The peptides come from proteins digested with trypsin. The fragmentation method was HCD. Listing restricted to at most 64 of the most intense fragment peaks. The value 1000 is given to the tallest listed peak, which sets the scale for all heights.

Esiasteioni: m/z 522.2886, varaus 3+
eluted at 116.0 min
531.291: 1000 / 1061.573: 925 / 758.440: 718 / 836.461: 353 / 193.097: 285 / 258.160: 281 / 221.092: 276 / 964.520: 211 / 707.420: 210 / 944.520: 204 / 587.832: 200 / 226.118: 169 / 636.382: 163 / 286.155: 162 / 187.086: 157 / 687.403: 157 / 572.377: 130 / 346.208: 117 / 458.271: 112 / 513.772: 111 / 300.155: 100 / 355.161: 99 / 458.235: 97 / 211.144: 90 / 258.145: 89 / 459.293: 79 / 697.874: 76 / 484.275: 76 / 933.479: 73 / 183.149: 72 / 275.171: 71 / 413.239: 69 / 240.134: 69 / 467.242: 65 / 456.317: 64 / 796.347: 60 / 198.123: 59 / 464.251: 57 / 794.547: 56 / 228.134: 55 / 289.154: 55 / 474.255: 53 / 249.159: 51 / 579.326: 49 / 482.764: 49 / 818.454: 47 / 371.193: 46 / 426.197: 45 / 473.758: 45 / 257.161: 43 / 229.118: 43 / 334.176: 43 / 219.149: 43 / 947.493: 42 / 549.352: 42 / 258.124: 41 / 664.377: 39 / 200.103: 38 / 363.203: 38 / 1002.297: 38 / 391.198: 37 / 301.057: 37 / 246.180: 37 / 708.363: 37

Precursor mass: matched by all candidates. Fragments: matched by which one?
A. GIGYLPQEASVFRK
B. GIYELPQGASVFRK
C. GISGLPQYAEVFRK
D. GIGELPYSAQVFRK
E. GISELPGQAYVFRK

Choice A, GIGYLPQEASVFRK.

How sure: confident
Fragment assignments: 531.291: y9^2, 1061.573: y9, 836.461: y7, 193.097: int. GY-CO, 221.092: int. GY, 964.520: y8, 707.420: y6, 587.832: y10^2, 226.118: int. PQ, 636.382: y5, 355.161: int. PQE, 211.144: int. LP, 258.145: int. ASV, 697.874: y12^2, 183.149: int. LP-CO, 240.134: int. ASV-H2O, 198.123: int. PQ-CO, 228.134: b3, 474.255: y8-NH3^2, 482.764: y8^2, 818.454: y7-H2O, 426.197: int. PQEA, 473.758: y8-H2O^2, 334.176: int. IGY, 947.493: y8-NH3, 549.352: y4, 363.203: a4, 391.198: b4
Likely also present: VWADILAQK/2 at m/z 522.30, with 275.171: y2, 286.155: b2, 346.208: y3, 459.293: y4, 572.377: y5, 687.403: y6, 758.440: y7, 944.520: y8